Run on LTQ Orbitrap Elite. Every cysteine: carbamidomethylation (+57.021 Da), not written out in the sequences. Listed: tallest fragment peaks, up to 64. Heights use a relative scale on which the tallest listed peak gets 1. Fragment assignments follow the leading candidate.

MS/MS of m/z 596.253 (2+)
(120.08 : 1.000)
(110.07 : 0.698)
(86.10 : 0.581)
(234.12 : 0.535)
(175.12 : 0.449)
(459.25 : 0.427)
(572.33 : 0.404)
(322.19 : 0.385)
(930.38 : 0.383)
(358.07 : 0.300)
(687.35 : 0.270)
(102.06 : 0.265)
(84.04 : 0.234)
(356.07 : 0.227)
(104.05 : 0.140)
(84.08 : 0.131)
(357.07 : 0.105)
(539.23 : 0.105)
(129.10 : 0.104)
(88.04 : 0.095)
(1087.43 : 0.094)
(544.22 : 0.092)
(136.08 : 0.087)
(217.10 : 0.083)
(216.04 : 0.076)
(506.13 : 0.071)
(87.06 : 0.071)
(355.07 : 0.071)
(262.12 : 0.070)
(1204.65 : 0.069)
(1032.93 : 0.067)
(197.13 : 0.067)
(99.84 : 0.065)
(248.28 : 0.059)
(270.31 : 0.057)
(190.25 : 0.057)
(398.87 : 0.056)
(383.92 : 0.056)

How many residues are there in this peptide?
The peptide has 8 residues.

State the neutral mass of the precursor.
First m/z − 1.00728, then × 2: 1190.491 Da.

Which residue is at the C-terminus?
Arginine [R].

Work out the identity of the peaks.
| m/z | ion |
|---|---|
| 175.12 | y1 |
| 322.19 | y2 |
| 459.25 | y3 |
| 572.33 | y4 |
| 687.35 | y5 |
| 930.38 | y6 |
| 539.23 | y7^2 |
| 262.12 | b2 |
| 87.06 | a1 |
| 234.12 | a2 |
| 506.13 | int. FY[Phospho]D |
| 86.10 | immonium L/I |
| 88.04 | immonium D |
| 110.07 | immonium H |
| 120.08 | immonium F |
| 136.08 | immonium Y |
| 216.04 | immonium Y(ph) |

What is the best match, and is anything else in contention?
* NFY[Phospho]DLHFR, 99%

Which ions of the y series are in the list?
y1, y2, y3, y4, y5, y6 and y7.

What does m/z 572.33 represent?
You are looking at y4 at m/z 572.33, which corresponds to the last 4 residues (LHFR), charge 1+.

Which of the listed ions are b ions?
b2.